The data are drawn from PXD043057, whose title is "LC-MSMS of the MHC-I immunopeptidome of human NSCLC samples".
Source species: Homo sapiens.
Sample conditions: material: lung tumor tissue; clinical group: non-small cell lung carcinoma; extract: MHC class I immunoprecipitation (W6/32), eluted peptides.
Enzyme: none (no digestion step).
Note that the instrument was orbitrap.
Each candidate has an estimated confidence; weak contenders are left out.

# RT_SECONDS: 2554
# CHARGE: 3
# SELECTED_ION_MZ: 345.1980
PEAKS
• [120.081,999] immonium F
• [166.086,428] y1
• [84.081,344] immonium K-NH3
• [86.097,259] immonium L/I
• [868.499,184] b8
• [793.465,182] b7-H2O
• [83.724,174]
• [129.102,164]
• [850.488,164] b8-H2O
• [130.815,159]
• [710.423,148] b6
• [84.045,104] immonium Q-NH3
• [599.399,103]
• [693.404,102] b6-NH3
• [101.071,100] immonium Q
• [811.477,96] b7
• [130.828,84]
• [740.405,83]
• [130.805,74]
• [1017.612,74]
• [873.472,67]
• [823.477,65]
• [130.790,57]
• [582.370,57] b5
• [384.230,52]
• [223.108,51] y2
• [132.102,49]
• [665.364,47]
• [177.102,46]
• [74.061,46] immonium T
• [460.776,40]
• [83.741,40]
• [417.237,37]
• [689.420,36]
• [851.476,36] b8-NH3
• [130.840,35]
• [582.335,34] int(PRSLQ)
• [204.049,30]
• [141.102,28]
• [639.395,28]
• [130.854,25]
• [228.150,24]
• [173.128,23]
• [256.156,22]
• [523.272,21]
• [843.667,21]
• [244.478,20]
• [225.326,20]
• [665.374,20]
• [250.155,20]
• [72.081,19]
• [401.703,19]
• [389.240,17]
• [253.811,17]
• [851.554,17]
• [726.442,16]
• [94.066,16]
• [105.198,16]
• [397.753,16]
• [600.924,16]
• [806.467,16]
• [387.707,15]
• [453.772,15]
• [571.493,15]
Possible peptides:
* KPRSLQTGF [99%]
Mods: none; Chemical formula: C46H76N14O13; Theoretical neutral mass: 1032.5716 Da; Precursor mass error: +0.5 ppm; Bonds covered: 4 of 8; Protein: RNA-binding protein 38 (RBM38, Q9H0Z9); Residues the ladder does not order: K1-L5